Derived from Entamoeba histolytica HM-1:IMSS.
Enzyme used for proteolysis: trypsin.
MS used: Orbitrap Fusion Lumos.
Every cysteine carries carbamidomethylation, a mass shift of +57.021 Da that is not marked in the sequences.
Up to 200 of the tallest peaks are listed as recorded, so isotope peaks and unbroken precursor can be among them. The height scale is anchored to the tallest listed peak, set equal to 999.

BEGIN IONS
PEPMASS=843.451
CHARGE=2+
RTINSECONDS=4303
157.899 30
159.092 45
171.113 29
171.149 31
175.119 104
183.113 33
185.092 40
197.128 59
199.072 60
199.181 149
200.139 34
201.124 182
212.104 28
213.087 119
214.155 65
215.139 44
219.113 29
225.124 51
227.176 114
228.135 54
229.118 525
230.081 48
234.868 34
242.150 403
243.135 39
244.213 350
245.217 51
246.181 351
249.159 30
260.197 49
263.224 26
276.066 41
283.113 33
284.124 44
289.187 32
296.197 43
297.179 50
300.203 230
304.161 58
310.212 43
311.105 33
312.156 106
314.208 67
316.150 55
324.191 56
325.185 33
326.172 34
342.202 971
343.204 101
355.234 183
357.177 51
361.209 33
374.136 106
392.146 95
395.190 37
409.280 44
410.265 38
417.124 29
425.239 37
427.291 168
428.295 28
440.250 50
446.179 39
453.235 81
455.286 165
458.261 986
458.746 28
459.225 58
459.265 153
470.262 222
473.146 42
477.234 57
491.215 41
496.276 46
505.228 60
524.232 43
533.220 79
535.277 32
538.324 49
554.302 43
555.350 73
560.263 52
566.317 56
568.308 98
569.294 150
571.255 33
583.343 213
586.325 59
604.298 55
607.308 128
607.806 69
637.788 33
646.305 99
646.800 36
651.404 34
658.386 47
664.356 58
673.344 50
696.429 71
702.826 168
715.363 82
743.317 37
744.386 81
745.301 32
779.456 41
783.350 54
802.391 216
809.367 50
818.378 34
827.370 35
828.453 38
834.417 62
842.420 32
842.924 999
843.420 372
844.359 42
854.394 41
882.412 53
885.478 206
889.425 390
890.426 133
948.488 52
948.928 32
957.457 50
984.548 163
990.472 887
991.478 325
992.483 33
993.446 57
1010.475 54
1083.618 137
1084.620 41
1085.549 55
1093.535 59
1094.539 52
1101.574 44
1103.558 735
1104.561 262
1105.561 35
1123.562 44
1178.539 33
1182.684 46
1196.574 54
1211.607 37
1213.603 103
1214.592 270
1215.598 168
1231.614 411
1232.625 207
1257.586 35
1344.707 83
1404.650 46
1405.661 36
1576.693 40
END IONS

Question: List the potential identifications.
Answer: LDLLQLTSSEQPDVK (confident, 99%)

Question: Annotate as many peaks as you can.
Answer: int. PD-CO (185.09); int. LT-H2O (197.13); int. LL-CO (199.18); a2 (201.12); int. PD (213.09); int. LQ-CO (214.16); int. LT (215.14); int. LL (227.18); b2 (229.12); int. LQ (242.15); y2 (246.18); int. PDV (312.16); a3 (314.21); b3-H2O (324.19); b3 (342.20); b3 iso1 (343.20); int. LLQ (355.23); y3 (361.21); a4 (427.29); a4 iso1 (428.30); y4-H2O (440.25); b4 (455.29); y4 (458.26); y4 iso1 (459.27); int. DLLQ (470.26); a5 (555.35); b5-NH3 (566.32); y5-H2O (568.31); y5-NH3 (569.29); b5 (583.34); y5 (586.33); y11-H2O^2+ (607.31); y11-H2O^2+ iso1 (607.81); b6 (696.43); y6 (715.36); y7 (802.39); y8 (889.43); y8 iso1 (890.43); y9 (990.47); y9 iso1 (991.48); y9 iso2 (992.48); y10-H2O (1085.55); y10 (1103.56); y10 iso1 (1104.56); y10 iso2 (1105.56); b11-NH3 (1211.61); y11-H2O (1213.60); y11-NH3 (1214.59); y11-NH3 iso1 (1215.60); y11 (1231.61); y11 iso1 (1232.63); y12 (1344.71)
Probably mixed in: EFDIVVVGGGPSGLAAAK, charge 2, m/z 843.96; its peaks: y3 (289.19); b3 (392.15); b4 (505.23); b5 (604.30); y10 (828.45); y11 (885.48); y12 (984.55); y13 (1083.62); y14 (1182.68)